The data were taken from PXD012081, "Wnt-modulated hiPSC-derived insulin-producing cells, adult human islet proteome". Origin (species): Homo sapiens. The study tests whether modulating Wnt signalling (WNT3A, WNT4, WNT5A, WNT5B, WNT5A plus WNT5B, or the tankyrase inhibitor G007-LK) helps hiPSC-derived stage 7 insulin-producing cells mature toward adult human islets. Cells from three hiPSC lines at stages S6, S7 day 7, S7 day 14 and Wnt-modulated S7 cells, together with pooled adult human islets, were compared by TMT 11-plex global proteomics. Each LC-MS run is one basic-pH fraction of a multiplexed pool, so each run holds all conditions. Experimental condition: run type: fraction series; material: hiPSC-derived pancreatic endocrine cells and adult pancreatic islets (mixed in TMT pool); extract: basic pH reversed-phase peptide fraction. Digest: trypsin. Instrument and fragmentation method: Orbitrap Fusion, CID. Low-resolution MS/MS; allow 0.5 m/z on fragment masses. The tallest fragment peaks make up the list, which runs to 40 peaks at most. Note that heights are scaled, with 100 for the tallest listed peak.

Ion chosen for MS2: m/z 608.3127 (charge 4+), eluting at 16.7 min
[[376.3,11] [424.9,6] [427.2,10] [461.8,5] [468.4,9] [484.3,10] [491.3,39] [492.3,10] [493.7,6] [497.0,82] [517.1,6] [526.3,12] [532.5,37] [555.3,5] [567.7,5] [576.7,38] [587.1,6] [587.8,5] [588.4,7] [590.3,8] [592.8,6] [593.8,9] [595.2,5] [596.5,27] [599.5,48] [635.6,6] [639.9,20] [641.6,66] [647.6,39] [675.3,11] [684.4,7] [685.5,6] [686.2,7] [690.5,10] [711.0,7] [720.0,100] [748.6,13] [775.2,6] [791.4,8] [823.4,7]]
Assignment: [TMT6plex]-AESEEM[Oxidation]ETSQAGSK[TMT6plex]DK[TMT6plex], confident
Modifications: a TMT 6/10/11-plex tag on the N-terminus, oxidation on M6, a TMT 6/10/11-plex tag on K14 and a TMT 6/10/11-plex tag on K16
Chemical formula: C91[13C]12H171N22[15N]3O39S
Precursor error: +0.7 ppm
Share of listed intensity explained: 60%
Bond coverage: 8 of 15
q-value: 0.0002
Protein match: Heat shock 70 kDa protein 4 (HSPA4, P34932)
Measured neutral mass: 2429.222 Da
Order not fixed by the main ion series: A1-E7, S13-K14
What each peak is: 720.0 is b11++; 497.0 is y5++; 491.3 is y2; 576.7 is b8++; 532.5 is y6++; 596.5 is y7++; 639.9 is y8++; 748.6 is b12++; 526.3 is b7++; 675.3 is b10-H2O++; 376.3 is y1; 690.5 is y9++; 427.2 is y8+++; 492.3 is y2 isotope; 468.4 is y4++; 684.4 is b10++